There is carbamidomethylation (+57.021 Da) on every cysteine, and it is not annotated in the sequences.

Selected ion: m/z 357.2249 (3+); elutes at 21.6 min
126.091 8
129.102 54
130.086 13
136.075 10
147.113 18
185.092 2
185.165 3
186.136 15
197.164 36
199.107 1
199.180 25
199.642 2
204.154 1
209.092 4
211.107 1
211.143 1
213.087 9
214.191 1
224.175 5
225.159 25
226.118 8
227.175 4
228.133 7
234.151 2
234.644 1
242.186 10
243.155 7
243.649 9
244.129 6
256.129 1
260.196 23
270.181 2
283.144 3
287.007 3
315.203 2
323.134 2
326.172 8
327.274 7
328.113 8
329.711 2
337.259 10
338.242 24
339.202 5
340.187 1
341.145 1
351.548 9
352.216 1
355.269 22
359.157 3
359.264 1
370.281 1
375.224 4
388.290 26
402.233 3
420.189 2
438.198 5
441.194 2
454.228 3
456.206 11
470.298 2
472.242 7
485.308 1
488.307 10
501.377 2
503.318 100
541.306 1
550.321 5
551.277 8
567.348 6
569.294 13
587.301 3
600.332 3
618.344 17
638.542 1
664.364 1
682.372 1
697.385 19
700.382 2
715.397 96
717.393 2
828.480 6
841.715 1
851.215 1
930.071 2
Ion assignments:
147.11: y1+
260.20: y2+
388.29: y3+
503.32: y4+
618.34: y5+
715.40: y6+
828.48: y7+
242.19: b2+
355.27: b3+
567.35: b5+
682.37: b6+
129.10: y1-H2O+
130.09: y1-NH3+
370.28: y3-H2O+
186.14: y3-NH3++
485.31: y4-H2O+
243.16: y4-H2O++
243.65: y4-NH3++
600.33: y5-H2O+
697.39: y6-H2O+
224.18: b2-H2O+
225.16: b2-NH3+
337.26: b3-H2O+
338.24: b3-NH3+
550.32: b5-NH3+
664.36: b6-H2O+
214.19: a2+
327.27: a3+
351.55: p-NH3+++
185.09: PD-CO internal
199.18: II-CO internal
211.14: IP internal
213.09: PD internal
227.18: II internal
244.13: DK internal
326.17: IPD internal
328.11: PDD internal
359.16: DDK internal
441.19: IPDD internal
456.21: PDDK internal
472.24: DDKL internal
569.29: PDDKL internal
Best hit: KIIPDDKLK (99%)
Mods: none | Elemental formula: C49H88N12O14 | Error: -1.3 ppm | Matched intensity: 80% | Cleavages seen: 7 of 8 | Protein match: SWIB/MDM2 domain-containing protein (PF3D7_0518200, C0H4E7) | Protein's organism: Plasmodium falciparum | Order not shown by the fragments: K1-I2

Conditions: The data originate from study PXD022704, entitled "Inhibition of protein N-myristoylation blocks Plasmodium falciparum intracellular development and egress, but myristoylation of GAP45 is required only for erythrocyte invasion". organism=Plasmodium falciparum 3D7. Saponin-lysed parasites; YnMyr-labelled proteins clicked to AzTB biotin, neutravidin-enriched, reduced, alkylated, on-bead trypsin digested, StageTip desalted; nanoLC C18 50 cm, Q Exactive DDA HCD, label-free quantification. Digestion of the proteins employed trypsin. For these measurements the instrument was Q Exactive.